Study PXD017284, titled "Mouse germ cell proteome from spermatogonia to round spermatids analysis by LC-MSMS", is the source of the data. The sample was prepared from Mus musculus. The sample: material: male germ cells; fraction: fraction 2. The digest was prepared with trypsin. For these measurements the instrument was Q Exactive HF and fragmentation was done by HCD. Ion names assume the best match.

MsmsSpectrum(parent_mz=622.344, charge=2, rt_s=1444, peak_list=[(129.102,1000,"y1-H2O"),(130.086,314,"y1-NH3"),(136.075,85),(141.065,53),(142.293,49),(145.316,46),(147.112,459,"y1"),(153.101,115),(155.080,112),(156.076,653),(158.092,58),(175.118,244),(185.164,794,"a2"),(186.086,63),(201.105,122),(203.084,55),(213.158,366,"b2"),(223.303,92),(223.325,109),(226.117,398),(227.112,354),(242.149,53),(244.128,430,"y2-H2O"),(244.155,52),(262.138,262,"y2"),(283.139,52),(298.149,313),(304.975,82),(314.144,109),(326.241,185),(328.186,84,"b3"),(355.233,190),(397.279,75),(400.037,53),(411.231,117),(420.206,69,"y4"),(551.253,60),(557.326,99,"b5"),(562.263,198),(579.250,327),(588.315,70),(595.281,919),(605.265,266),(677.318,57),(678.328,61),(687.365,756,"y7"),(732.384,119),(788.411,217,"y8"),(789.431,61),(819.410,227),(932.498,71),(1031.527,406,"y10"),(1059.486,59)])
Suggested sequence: VIDKTPGLSADK (prob. 99%)
Mods: none
Theoretical neutral mass: 1242.6820 Da
Backbone bonds with an ion: 7 of 11
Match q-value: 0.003
Source protein: Deoxynucleotidyltransferase terminal-interacting protein 2 (Dnttip2, Q8R2M2)
Precursor neutral mass: 1242.673 Da
Specificity: one end was not made by the enzyme
Residues whose order the peaks leave open: V1-I2, P6-L8, S9-A10